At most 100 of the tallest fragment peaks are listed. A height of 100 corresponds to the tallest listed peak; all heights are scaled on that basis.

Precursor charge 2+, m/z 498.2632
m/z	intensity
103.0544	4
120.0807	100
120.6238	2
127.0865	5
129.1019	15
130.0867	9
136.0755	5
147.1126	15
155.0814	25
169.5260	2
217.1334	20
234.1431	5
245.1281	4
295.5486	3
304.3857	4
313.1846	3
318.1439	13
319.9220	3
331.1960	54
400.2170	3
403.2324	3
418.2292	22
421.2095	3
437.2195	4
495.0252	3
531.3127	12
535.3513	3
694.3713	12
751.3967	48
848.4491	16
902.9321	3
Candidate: FPGYLSPSK [99%]
Mods: none | Calculated monoisotopic mass: 994.5124 Da | Matched intensity: 92% | Cleavages seen: 8 of 8
Peak assignments:
- 120.0807: imm F
- 127.0865: int PG-CO
- 129.1019: y1-H2O
- 130.0867: y1-NH3
- 136.0755: imm Y
- 147.1126: y1
- 155.0814: int PG
- 217.1334: a2
- 234.1431: y2
- 245.1281: b2
- 313.1846: y3-H2O
- 318.1439: int PGY
- 331.1960: y3
- 400.2170: y4-H2O
- 418.2292: y4
- 421.2095: int GYLS
- 531.3127: y5
- 694.3713: y6
- 751.3967: y7
- 848.4491: y8

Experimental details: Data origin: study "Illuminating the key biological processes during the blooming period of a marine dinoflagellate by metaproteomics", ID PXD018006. Biological source: Prorocentrum donghaiense. Experimental condition: material: cells (field phytoplankton); setting: coastal sea, dinoflagellate bloom area; extract: tryptic peptides, high-pH reversed-phase fraction. The enzyme used for digestion was trypsin. Data were collected with HCD fragmentation on Q Exactive HF.